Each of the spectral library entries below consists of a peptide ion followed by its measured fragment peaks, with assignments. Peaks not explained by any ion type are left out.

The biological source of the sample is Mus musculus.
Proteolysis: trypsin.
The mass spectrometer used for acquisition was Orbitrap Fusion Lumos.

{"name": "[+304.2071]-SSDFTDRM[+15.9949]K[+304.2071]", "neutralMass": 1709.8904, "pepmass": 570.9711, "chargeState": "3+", "mz_array": [120.081,305.214,392.245,451.319,534.356,594.304,690.457,741.372,754.455,842.419,957.445,1053.599,1085.553,1113.547,1117.598], "intensity_array": [16.9,41.3,15.4,40.0,23.2,100.0,48.0,25.5,17.3,12.2,39.1,88.0,27.7,13.2,22.5], "ion": ["immonium F","tag ion","b1","y1","y2-CH4SO","b3","y3-CH4SO","b4","y3","b5","b6","y6-CH4SO","a7","b7","y6"]}
Confidence: 99%

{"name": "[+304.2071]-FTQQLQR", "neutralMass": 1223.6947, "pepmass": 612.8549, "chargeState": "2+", "mz_array": [112.087,158.092,175.118,286.150,303.177,305.214,358.171,370.208,416.261,424.288,452.282,471.255,535.318,544.320,553.329,653.390,663.375,672.377,681.387,773.424,781.450,809.445,922.529], "intensity_array": [12.0,14.1,100.0,20.3,12.1,38.4,14.5,8.7,13.3,15.4,58.7,9.8,10.4,9.6,24.1,7.8,6.6,10.7,39.4,33.9,10.4,71.3,30.8], "ion": ["immonium R-NH3","y1-NH3","y1","y2-NH3","y2","tag ion","int. TQQ","int. QQL","y3","a1","b1","int. TQQL","b2-H2O","y4","b2","a3","b3-H2O","y5","b3","y6","a4","b4","b5"]}
Confidence: 99%

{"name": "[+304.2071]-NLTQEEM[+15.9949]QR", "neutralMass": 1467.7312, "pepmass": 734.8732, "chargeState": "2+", "mz_array": [158.092,175.119,286.151,303.178,305.215,386.215,391.263,419.258,450.214,504.348,515.258,532.342,579.255,615.380,633.390,644.300,743.437,761.448,772.359,862.499,873.407,890.491,937.406,986.491,991.539,1002.504,1019.534,1102.572], "intensity_array": [17.8,92.9,53.2,45.5,21.3,85.1,24.6,100.0,12.8,27.0,73.1,68.0,18.3,13.7,67.2,18.0,16.4,67.8,26.7,19.7,38.9,77.6,17.0,49.4,56.1,10.9,79.4,24.0], "ion": ["y1-NH3","y1","y2-NH3","y2","tag ion","y3-CH4SO","a1","b1","y3","a2","y4-CH4SO","b2","y4","b3-H2O","b3","y5-CH4SO","b4-H2O","b4","y6-CH4SO","a5","y7-CH4SO","b5","y7","y8-CH4SO","a6","b6-NH3","b6","b7-CH4SO"]}
Confidence: 99%